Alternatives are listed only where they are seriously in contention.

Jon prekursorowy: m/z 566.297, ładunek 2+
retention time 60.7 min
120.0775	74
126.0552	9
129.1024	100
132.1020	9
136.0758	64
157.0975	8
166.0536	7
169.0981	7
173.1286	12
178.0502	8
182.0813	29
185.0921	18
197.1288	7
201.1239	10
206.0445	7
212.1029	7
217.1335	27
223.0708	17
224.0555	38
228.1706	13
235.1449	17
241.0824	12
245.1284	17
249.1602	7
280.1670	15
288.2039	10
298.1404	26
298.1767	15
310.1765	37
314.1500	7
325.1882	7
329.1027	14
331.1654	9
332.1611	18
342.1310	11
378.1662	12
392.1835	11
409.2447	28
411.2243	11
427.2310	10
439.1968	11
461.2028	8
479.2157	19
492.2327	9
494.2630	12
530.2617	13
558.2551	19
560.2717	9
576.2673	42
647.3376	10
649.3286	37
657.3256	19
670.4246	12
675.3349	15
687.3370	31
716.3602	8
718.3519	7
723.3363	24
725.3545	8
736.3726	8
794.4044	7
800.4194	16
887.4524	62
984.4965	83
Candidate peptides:
1. FPSIYDVKY [99%]
Calculated mass: 1130.5648 Da; Matched intensity: 46%; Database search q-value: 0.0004; Source protein: CCR4-NOT transcription complex subunit 8 (CNOT8, Q9UFF9); Order not shown by the fragments: Y5-D6
What each peak is:
120.0775	74 none
126.0552	9 none
129.1024	100 none
132.1020	9 none
136.0758	64 imm(Y)
157.0975	8 none
166.0536	7 none
169.0981	7 none
173.1286	12 none
178.0502	8 none
182.0813	29 y1+
185.0921	18 none
197.1288	7 none
201.1239	10 none
206.0445	7 none
212.1029	7 none
217.1335	27 a2+
223.0708	17 none
224.0555	38 none
228.1706	13 none
235.1449	17 none
241.0824	12 none
245.1284	17 b2+
249.1602	7 none
280.1670	15 internal PSI-H2O
288.2039	10 none
298.1404	26 none
298.1767	15 internal PSI
310.1765	37 y2+
314.1500	7 b3-H2O+
325.1882	7 none
329.1027	14 none
331.1654	9 none
332.1611	18 b3+
342.1310	11 none
378.1662	12 internal YDV
392.1835	11 internal IYD
409.2447	28 y3+
411.2243	11 none
427.2310	10 b4-H2O+
439.1968	11 none
461.2028	8 none
479.2157	19 internal SIYD
492.2327	9 none
494.2630	12 none
530.2617	13 none
558.2551	19 none
560.2717	9 none
576.2673	42 internal PSIYD
647.3376	10 none
649.3286	37 none
657.3256	19 none
670.4246	12 none
675.3349	15 internal PSIYDV
687.3370	31 y5+
716.3602	8 none
718.3519	7 none
723.3363	24 b6+
725.3545	8 none
736.3726	8 none
794.4044	7 none
800.4194	16 y6+
887.4524	62 y7+
984.4965	83 y8+

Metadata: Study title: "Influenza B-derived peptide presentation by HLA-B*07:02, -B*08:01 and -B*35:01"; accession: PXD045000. Sample organism: Homo sapiens. The peptides under study were measured in the absence of a protease digestion step. Which instrument? Q Exactive.